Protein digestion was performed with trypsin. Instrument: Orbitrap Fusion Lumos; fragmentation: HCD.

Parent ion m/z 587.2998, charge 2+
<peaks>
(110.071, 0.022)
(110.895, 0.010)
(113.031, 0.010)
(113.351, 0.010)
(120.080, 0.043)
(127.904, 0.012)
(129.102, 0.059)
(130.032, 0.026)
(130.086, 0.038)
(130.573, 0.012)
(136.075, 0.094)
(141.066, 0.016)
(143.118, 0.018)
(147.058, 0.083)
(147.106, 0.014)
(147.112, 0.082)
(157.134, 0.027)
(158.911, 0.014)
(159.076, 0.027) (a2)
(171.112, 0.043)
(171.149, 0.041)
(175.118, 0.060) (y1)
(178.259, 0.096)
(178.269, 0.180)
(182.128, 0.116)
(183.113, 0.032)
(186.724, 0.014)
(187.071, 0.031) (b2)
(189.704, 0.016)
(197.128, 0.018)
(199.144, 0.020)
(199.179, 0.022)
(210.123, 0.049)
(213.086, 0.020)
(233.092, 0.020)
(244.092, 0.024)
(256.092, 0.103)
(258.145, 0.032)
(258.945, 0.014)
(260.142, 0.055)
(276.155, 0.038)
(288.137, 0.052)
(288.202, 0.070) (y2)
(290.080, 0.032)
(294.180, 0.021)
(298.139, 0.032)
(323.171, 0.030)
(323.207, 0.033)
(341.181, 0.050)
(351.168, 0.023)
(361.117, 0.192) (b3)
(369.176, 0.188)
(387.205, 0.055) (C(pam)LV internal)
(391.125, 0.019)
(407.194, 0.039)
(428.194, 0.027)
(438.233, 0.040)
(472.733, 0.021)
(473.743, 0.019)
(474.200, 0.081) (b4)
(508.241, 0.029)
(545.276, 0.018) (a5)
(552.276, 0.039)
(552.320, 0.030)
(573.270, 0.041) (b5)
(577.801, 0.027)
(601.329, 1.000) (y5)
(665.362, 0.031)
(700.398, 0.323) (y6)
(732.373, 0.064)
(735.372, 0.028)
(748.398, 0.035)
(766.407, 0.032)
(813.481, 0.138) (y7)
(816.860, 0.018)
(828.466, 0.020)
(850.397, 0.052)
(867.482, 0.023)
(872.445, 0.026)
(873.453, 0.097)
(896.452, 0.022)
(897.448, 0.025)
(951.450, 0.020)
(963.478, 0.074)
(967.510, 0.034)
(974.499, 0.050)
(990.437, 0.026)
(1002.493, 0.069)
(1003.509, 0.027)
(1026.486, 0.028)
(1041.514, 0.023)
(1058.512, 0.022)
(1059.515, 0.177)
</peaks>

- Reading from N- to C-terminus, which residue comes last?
  Arginine [R].

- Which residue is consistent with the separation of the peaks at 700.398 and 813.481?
  With a residue mass of 113.084, leucine or isoleucine (L/I) matches the gap of 113.083.

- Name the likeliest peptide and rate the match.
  {"ADC(pam)LVPSEIR": "90%"}

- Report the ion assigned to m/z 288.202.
  The annotation at m/z 288.202 is y2, which stands for the last 2 residues (IR), charge 1+.

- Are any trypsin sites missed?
  No site was missed.

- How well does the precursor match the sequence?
  By calculation the m/z is 587.3003, which means an error of -0.8 ppm.

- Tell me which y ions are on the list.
  y1, y2, y5, y6 and y7.